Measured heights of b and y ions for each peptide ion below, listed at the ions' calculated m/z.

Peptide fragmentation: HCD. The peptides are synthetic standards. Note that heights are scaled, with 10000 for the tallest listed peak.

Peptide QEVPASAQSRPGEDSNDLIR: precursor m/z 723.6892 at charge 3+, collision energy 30
(175.119 : 370) "y(1)"
(258.108 : 1774) "b(2)"
(357.177 : 1343) "b(3)"
(401.287 : 457) "y(3)"
(636.321 : 220) "y(11)²⁺"
(679.837 : 300) "y(12)²⁺"
(717.389 : 424) "y(6)"
(743.866 : 513) "y(13)²⁺"
(779.384 : 718) "y(14)²⁺"
(822.900 : 1245) "y(15)²⁺"
(858.419 : 966) "y(16)²⁺"
(898.427 : 479) "b(9)"
(906.945 : 10000) "y(17)²⁺"
(956.480 : 1375) "y(18)²⁺"
(1021.001 : 233) "y(19)²⁺"
(1115.533 : 343) "y(10)"

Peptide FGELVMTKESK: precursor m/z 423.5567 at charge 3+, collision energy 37
(147.113 : 9556) "y(1)"
(205.097 : 4368) "b(2)"
(234.145 : 5249) "y(2)"
(334.140 : 2947) "b(3)"
(362.189 : 1835) "y(6)²⁺"
(363.187 : 4617) "y(3)"
(411.723 : 532) "y(7)²⁺"
(491.282 : 4006) "y(4)"
(592.330 : 7246) "y(5)"
(723.371 : 10000) "y(6)"
(822.439 : 4265) "y(7)"
(935.523 : 621) "y(8)"

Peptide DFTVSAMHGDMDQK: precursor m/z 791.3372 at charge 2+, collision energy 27
(147.113 : 6313) "y(1)"
(263.103 : 3870) "b(2)"
(275.171 : 5684) "y(2)"
(364.150 : 7456) "b(3)"
(445.197 : 4910) "b(8)²⁺"
(609.766 : 4124) "y(11)²⁺"
(660.290 : 3652) "y(12)²⁺"
(693.287 : 5234) "y(6)"
(830.346 : 3667) "y(7)"
(961.387 : 5430) "y(8)"
(1032.424 : 4648) "y(9)"
(1119.456 : 10000) "y(10)"
(1218.524 : 4810) "y(11)"

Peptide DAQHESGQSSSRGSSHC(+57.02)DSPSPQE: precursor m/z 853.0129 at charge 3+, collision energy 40
(148.060 : 270) "y(1)"
(187.071 : 1704) "b(2)"
(276.119 : 2000) "y(2)"
(315.130 : 807) "b(3)"
(373.172 : 10000) "y(3)"
(452.189 : 3047) "b(4)"
(460.204 : 639) "y(4)"
(557.257 : 577) "y(5)"
(581.231 : 2820) "b(5)"
(668.263 : 1049) "b(6)"
(725.285 : 371) "b(7)"
(751.317 : 851) "b(15)²⁺"
(819.846 : 1321) "b(16)²⁺"
(853.344 : 431) "b(8)"
(899.862 : 633) "b(17)²⁺"
(940.375 : 320) "b(9)"
(957.375 : 1740) "b(18)²⁺"
(1000.891 : 584) "b(19)²⁺"

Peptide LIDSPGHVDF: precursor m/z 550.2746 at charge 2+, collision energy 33
(166.086 : 2524) "y(1)"
(227.175 : 3884) "b(2)"
(281.113 : 500) "y(2)"
(336.161 : 212) "y(6)²⁺"
(342.202 : 1331) "b(3)"
(429.234 : 217) "b(4)"
(517.241 : 2097) "y(4)"
(574.262 : 757) "y(5)"
(671.315 : 10000) "y(6)"
(720.367 : 380) "b(7)"
(758.347 : 4026) "y(7)"
(873.374 : 7974) "y(8)"
(986.458 : 1483) "y(9)"

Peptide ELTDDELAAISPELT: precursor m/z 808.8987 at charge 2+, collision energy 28
(120.066 : 604) "y(1)"
(233.150 : 1740) "y(2)"
(243.134 : 1002) "b(2)"
(344.182 : 388) "b(3)"
(362.192 : 265) "y(3)"
(459.245 : 7192) "y(4)"
(546.277 : 10000) "y(5)"
(574.235 : 891) "b(5)"
(659.361 : 597) "y(6)"
(703.278 : 958) "b(6)"
(730.398 : 994) "y(7)"
(801.435 : 496) "y(8)"
(816.362 : 1144) "b(7)"
(887.399 : 2335) "b(8)"
(958.436 : 5176) "b(9)"
(1071.520 : 2544) "b(10)"
(1158.552 : 1326) "b(11)"
(1384.648 : 427) "b(13)"

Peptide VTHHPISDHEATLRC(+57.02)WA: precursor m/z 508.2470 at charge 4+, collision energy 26
(201.123 : 2520) "b(2)"
(238.124 : 386) "b(4)²⁺"
(338.182 : 656) "b(3)"
(342.170 : 516) "b(9)³⁺"
(385.184 : 4348) "b(10)³⁺"
(408.863 : 2625) "b(11)³⁺"
(444.222 : 572) "b(8)²⁺"
(475.241 : 3071) "b(4)"
(503.742 : 5308) "y(8)²⁺"
(512.752 : 2668) "b(9)²⁺"
(519.249 : 4785) "y(13)³⁺"
(564.935 : 868) "y(14)³⁺"
(585.618 : 1243) "b(15)³⁺"
(592.266 : 798) "y(4)"
(610.622 : 4846) "y(15)³⁺"
(644.304 : 10000) "y(16)³⁺"
(673.301 : 1292) "y(11)²⁺"
(778.370 : 3152) "y(13)²⁺"
(806.398 : 2502) "y(6)"
(846.899 : 1138) "y(14)²⁺"
(877.435 : 1815) "y(7)"

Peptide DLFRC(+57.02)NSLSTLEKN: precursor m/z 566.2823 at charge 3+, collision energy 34
(133.061 : 7217) "y(1)"
(229.118 : 5435) "b(2)"
(252.145 : 398) "y(4)²⁺"
(261.156 : 9385) "y(2)"
(302.669 : 479) "y(5)²⁺"
(346.185 : 473) "y(6)²⁺"
(376.187 : 439) "b(3)"
(390.198 : 4971) "y(3)"
(403.684 : 549) "b(6)²⁺"
(447.200 : 5537) "b(7)²⁺"
(503.282 : 3569) "y(4)"
(503.742 : 361) "b(8)²⁺"
(532.288 : 1165) "b(4)"
(547.258 : 595) "b(9)²⁺"
(604.330 : 3574) "y(5)"
(691.362 : 10000) "y(6)"
(734.864 : 2961) "y(12)²⁺"
(804.446 : 1208) "y(7)"
(806.361 : 2917) "b(6)"
(891.478 : 310) "y(8)"
(893.393 : 7178) "b(7)"
(1006.477 : 864) "b(8)"
(1093.510 : 519) "b(9)"

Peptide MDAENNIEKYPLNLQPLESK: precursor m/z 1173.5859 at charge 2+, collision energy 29
(147.113 : 220) "y(1)"
(234.145 : 1306) "y(2)"
(247.075 : 395) "b(2)"
(318.112 : 439) "b(3)"
(363.187 : 1002) "y(3)"
(447.154 : 329) "b(4)"
(476.271 : 252) "y(4)"
(561.197 : 324) "b(5)"
(573.324 : 10000) "y(5)"
(675.240 : 832) "b(6)"
(701.383 : 710) "y(6)"
(788.324 : 1313) "b(7)"
(814.467 : 563) "y(7)"
(823.398 : 170) "b(14)²⁺"
(893.491 : 131) "y(15)²⁺"
(917.367 : 583) "b(8)"
(928.510 : 657) "y(8)"
(950.512 : 224) "y(16)²⁺"
(1041.594 : 155) "y(9)"
(1045.462 : 366) "b(9)"
(1050.552 : 324) "y(18)²⁺"
(1138.647 : 3572) "y(10)"
(1208.525 : 1984) "b(10)"
(1301.710 : 1493) "y(11)"
(1418.662 : 299) "b(12)"
(1429.805 : 616) "y(12)"
(1532.705 : 150) "b(13)"
(1558.848 : 629) "y(13)"
(1671.932 : 214) "y(14)"

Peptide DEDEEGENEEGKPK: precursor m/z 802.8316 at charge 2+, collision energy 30
(147.113 : 583) "y(1)"
(244.166 : 8989) "y(2)"
(245.077 : 7466) "b(2)"
(360.104 : 5464) "b(3)"
(372.261 : 658) "y(3)"
(429.282 : 2825) "y(4)"
(489.146 : 2998) "b(4)"
(558.325 : 1064) "y(5)"
(558.762 : 1180) "y(10)²⁺"
(618.189 : 1418) "b(5)"
(623.283 : 1729) "y(11)²⁺"
(675.210 : 658) "b(6)"
(680.797 : 4397) "y(12)²⁺"
(687.367 : 1056) "y(6)"
(745.318 : 1700) "y(13)²⁺"
(801.410 : 3115) "y(7)"
(804.253 : 638) "b(7)"
(918.296 : 481) "b(8)"
(930.453 : 1249) "y(8)"
(987.474 : 10000) "y(9)"
(1047.339 : 762) "b(9)"
(1116.517 : 4543) "y(10)"
(1245.559 : 2137) "y(11)"
(1360.586 : 2195) "y(12)"

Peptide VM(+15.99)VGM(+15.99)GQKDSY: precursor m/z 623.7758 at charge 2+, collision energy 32
(182.081 : 2329) "y(1)"
(247.111 : 10000) "b(2)"
(269.113 : 1461) "y(2)"
(346.180 : 1494) "b(3)"
(403.201 : 741) "b(4)"
(489.723 : 383) "b(9)²⁺"
(500.724 : 325) "y(9)²⁺"
(512.235 : 3052) "y(4)"
(533.239 : 463) "b(10)²⁺"
(574.242 : 588) "y(10)²⁺"
(640.294 : 437) "y(5)"
(697.315 : 2141) "y(6)"
(735.316 : 378) "b(7)"
(844.351 : 1301) "y(7)"
(901.372 : 5068) "y(8)"
(978.438 : 397) "b(9)"
(1000.440 : 5708) "y(9)"
(1065.470 : 271) "b(10)"
(1147.476 : 547) "y(10)"